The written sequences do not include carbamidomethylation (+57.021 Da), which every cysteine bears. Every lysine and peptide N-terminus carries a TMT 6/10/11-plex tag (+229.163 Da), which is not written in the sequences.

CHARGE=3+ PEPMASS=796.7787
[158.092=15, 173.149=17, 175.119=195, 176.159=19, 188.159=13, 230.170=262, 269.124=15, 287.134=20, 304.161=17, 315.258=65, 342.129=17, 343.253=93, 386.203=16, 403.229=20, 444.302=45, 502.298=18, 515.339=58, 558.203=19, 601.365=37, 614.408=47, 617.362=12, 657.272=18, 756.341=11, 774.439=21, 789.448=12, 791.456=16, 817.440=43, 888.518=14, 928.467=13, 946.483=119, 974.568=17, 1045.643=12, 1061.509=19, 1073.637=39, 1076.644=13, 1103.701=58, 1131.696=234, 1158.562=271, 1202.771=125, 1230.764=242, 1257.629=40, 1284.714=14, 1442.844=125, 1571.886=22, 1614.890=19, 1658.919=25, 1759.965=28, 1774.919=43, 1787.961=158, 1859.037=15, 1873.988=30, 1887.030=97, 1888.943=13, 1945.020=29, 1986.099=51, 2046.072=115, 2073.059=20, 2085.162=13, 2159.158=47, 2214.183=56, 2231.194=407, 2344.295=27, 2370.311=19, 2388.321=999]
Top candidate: ITAVCKVPDESEVVVER (very strong, 99%)
Modifications: only the fixed ones; Formula: C98[13C]8H180N24[15N]2O33S; Precursor error: +0.3 ppm; Intensity explained: 83%; Bond coverage: 16 of 16; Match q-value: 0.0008; Source protein: Protein-glutamine gamma-glutamyltransferase E (TGM3, Q08188); Residues: 572-588; Species: Homo sapiens; Residues whose order the peaks leave open: none
Marked peaks:
[158.092=15 = y1-NH3, 173.149=17 = unassigned, 175.119=195 = y1, 176.159=19 = unassigned, 188.159=13 = unassigned, 230.170=262 = cleaved tag, 269.124=15 = unassigned, 287.134=20 = y2-NH3, 304.161=17 = y2, 315.258=65 = a1, 342.129=17 = int(PDE), 343.253=93 = b1, 386.203=16 = y3-NH3, 403.229=20 = y3, 444.302=45 = b2, 502.298=18 = y4, 515.339=58 = b3, 558.203=19 = int(PDESE), 601.365=37 = y5, 614.408=47 = b4, 617.362=12 = int(VCK), 657.272=18 = int(PDESEV), 756.341=11 = unassigned, 774.439=21 = b5, 789.448=12 = unassigned, 791.456=16 = unassigned, 817.440=43 = y7, 888.518=14 = unassigned, 928.467=13 = y8-H2O, 946.483=119 = y8, 974.568=17 = unassigned, 1045.643=12 = unassigned, 1061.509=19 = y9, 1073.637=39 = unassigned, 1076.644=13 = unassigned, 1103.701=58 = a6, 1131.696=234 = b6, 1158.562=271 = y10, 1202.771=125 = a7, 1230.764=242 = b7, 1257.629=40 = y11, 1284.714=14 = unassigned, 1442.844=125 = b9, 1571.886=22 = b10, 1614.890=19 = y12, 1658.919=25 = b11, 1759.965=28 = a12, 1774.919=43 = y13, 1787.961=158 = b12, 1859.037=15 = a13, 1873.988=30 = y14, 1887.030=97 = b13, 1888.943=13 = unassigned, 1945.020=29 = y15, 1986.099=51 = b14, 2046.072=115 = y16, 2073.059=20 = unassigned, 2085.162=13 = b15, 2159.158=47 = unassigned, 2214.183=56 = unassigned, 2231.194=407 = unassigned, 2344.295=27 = unassigned, 2370.311=19 = unassigned, 2388.321=999 = parent]

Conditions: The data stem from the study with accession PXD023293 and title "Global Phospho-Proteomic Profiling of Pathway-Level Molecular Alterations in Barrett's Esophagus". This sample is of Homo sapiens origin. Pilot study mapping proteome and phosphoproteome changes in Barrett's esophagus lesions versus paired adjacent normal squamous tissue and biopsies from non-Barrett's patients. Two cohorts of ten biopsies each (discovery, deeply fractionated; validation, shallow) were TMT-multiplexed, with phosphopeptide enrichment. Experimental condition: material: esophageal biopsy; multiplexed: Barrett's esophagus, paired adjacent normal and non-Barrett's control biopsies. The digesting enzyme was trypsin. The measurements were made on Q Exactive HF-X. Note that fragments of known charge are reported as if singly charged.